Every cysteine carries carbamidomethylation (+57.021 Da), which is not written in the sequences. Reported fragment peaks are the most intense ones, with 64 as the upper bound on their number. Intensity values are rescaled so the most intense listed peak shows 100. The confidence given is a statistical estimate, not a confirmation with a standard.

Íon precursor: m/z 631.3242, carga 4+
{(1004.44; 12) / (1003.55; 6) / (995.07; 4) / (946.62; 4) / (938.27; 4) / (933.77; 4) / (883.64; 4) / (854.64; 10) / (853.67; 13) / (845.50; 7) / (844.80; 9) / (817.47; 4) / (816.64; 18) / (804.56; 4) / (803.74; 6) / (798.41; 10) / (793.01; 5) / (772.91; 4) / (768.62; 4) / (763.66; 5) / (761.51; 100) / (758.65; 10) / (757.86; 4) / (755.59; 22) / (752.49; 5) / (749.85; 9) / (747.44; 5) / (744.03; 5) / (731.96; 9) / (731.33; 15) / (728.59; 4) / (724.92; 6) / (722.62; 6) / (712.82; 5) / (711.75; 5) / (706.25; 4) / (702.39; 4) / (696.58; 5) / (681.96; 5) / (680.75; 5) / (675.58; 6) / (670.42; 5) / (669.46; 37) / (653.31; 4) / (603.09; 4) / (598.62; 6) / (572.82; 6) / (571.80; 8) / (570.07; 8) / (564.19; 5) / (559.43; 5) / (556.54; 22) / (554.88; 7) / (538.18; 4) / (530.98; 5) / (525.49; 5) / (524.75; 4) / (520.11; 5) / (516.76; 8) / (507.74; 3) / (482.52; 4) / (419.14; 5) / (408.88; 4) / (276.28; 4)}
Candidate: LKFQDWDKTSLENTFIHNTGK
Chance of being right: 99%
Theoretical neutral mass: 2521.2601 Da
Error: +3.0 ppm
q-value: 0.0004
From protein: Receptor-type tyrosine-protein phosphatase zeta (PTPRZ1, F1MGK5)
Species: Bos taurus
Order not shown by the fragments: L1-K2, F3-K8, T9-E12, N13-T14, H17-K21
Peaks accounted for: {"516.76": "y9²⁺", "556.54": "y5", "570.07": "b14³⁺", "669.46": "y6", "670.42": "y6 isotope", "731.33": "y13²⁺", "761.51": "y19³⁺", "816.64": "y7", "817.47": "y7 isotope"}

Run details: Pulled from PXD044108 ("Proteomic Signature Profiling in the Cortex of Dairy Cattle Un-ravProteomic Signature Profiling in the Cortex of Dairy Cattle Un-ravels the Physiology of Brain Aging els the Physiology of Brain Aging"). The sample under study is from Bos taurus. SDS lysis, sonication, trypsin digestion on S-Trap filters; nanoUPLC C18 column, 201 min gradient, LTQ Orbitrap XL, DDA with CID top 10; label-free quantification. Experimental condition: material: brain cortex; health: healthy; treatment: aged (16-24 years). Enzyme: trypsin. The technique used to fragment the peptides was CID. Low-resolution MS/MS; allow 0.5 m/z on fragment masses.